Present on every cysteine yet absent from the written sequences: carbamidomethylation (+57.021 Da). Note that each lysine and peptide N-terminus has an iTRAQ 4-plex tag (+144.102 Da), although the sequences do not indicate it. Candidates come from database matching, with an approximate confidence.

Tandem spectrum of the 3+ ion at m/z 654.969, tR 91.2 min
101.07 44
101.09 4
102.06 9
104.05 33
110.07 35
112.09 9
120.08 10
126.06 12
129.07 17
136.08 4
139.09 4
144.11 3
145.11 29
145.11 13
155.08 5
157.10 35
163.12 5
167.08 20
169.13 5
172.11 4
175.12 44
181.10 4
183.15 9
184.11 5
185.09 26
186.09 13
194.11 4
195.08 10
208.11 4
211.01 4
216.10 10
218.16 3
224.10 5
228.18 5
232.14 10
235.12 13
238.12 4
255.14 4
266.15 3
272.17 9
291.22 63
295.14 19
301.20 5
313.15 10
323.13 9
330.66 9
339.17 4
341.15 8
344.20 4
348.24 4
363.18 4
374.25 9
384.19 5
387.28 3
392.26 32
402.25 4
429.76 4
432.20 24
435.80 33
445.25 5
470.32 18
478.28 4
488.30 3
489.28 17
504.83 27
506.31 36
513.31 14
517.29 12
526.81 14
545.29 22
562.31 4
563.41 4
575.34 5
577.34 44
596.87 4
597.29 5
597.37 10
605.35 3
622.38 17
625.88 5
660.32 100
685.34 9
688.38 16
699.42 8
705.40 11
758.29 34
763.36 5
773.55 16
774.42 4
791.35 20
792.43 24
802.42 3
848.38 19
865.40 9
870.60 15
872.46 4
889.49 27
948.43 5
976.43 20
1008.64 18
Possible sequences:
1) SMS[Phospho]LDMGQPSQANTK (very high)
Mods: phosphorylation on S3 | Share of listed intensity explained: 58% | Cleavages seen: 10 of 14 | Protein: Neurofibromin (Nf1, Q04690) | Protein's organism: Mus musculus | Observed mass: 1961.885 Da | Order not shown by the fragments: S3-D5, M6-Q8
Labelled peaks: 101.07: imm Q, 104.05: imm M, 145.11: intact tag, 157.10: internal-PS-CO, 167.08: internal-PS-H2O, 185.09: internal-PS, 186.09: internal-GQ, 216.10: internal-SQ, 232.14: b1, 291.22: y1, 295.14: internal-QPS-H2O, 313.15: internal-QPS, 344.20: y5-H2O²⁺, 363.18: b2, 374.25: y2-H2O, 384.19: internal-PSQA, 392.26: y2, 432.20: b3-H3PO4, 445.25: y7²⁺, 488.30: y3-H2O, 489.28: y3-NH3, 506.31: y3, 545.29: b4-H3PO4, 577.34: y4, 660.32: b5-H3PO4, 688.38: y5-NH3, 705.40: y5, 758.29: b5, 774.42: y6-H2O, 791.35: b6-H3PO4, 792.43: y6, 848.38: b7-H3PO4, 872.46: y7-NH3, 889.49: y7, 976.43: b8-H3PO4

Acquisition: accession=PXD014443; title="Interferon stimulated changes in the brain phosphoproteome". In terms of species, the sample is from Mus musculus. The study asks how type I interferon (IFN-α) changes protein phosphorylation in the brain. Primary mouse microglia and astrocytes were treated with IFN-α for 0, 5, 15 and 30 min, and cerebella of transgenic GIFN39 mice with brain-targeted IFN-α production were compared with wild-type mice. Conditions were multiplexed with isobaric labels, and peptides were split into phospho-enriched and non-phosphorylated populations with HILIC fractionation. Conditions of this sample: material: primary astrocytes; extract: singly phosphorylated peptides; fraction: 2. Digested with trypsin. Acquisition was done on Q Exactive.